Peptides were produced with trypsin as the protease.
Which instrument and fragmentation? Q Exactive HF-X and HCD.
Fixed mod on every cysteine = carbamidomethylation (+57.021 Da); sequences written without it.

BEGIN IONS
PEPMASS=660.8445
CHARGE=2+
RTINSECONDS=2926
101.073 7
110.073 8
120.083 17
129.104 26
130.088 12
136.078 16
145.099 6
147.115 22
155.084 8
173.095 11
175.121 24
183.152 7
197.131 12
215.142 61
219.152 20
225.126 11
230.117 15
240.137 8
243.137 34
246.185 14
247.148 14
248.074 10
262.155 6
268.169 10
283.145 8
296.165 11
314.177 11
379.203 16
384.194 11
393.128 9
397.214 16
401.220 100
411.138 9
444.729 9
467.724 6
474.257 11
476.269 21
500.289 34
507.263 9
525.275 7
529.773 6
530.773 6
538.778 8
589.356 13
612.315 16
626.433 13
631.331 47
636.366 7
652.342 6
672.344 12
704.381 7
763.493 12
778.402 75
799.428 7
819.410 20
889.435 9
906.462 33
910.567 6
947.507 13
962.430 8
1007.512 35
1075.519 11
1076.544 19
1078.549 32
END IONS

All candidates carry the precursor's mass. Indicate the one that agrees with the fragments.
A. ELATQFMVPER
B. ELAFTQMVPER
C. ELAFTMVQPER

(A)

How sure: 99%
Assigned peaks: 101.073 [immonium Q] | 120.083 [immonium F] | 145.099 [int. AT-CO] | 155.084 [int. AT-H2O] | 173.095 [int. AT] | 175.121 [y1] | 197.131 [int. VP] | 215.142 [a2] | 225.126 [b2-H2O] | 230.117 [int. TQ] | 243.137 [b2] | 296.165 [b3-H2O] | 314.177 [b3] | 384.194 [y3-NH3] | 397.214 [b4-H2O] | 401.220 [y3] | 444.729 [y7-H2O^2] | 500.289 [y4] | 525.275 [b5-H2O] | 530.773 [y9-H2O^2] | 631.331 [y5] | 672.344 [b6-H2O] | 778.402 [y6] | 889.435 [y7-NH3] | 906.462 [y7] | 1007.512 [y8] | 1078.549 [y9]